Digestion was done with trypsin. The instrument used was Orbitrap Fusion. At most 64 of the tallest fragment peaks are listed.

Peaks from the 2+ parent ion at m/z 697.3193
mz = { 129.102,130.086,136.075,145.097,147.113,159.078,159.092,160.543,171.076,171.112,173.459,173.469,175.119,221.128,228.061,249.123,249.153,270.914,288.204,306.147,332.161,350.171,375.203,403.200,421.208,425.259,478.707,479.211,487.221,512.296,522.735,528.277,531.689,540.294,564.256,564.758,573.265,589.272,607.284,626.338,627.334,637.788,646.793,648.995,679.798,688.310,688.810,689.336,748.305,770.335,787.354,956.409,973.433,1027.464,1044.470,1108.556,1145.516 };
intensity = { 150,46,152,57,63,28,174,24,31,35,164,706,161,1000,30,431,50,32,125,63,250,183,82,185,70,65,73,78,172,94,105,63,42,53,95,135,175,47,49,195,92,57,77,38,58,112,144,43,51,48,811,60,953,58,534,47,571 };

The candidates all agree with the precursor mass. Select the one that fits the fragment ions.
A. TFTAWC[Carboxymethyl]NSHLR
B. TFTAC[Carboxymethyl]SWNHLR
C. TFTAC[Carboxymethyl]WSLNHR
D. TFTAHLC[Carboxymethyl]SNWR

TFTAWC[Carboxymethyl]NSHLR, listed as A. For the b and y ions, the match counts are 17 for A, 13 for B, 12 for C and 11 for D.

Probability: 99%
Fragment annotation: y1 175.119, y2 288.204, y3 425.259, y4 512.296, y5 626.338, y6 787.354, y7 973.433, y7^2+ 487.221, y8 1044.470, y8^2+ 522.735, y9 1145.516, y9^2+ 573.265, y10^2+ 646.793, b2 249.123, b3 350.171, b4 421.208, b5 607.284, y7-NH3 956.409, y7-NH3^2+ 478.707, y9-H2O^2+ 564.256, y10-H2O^2+ 637.788, b3-H2O 332.161, b4-H2O 403.200, b5-H2O 589.272, a2 221.128, precursor-H2O^2+ 688.310, precursor-NH3^2+ 688.810, W immonium 159.092, y7-NH3^2+ isotope 479.211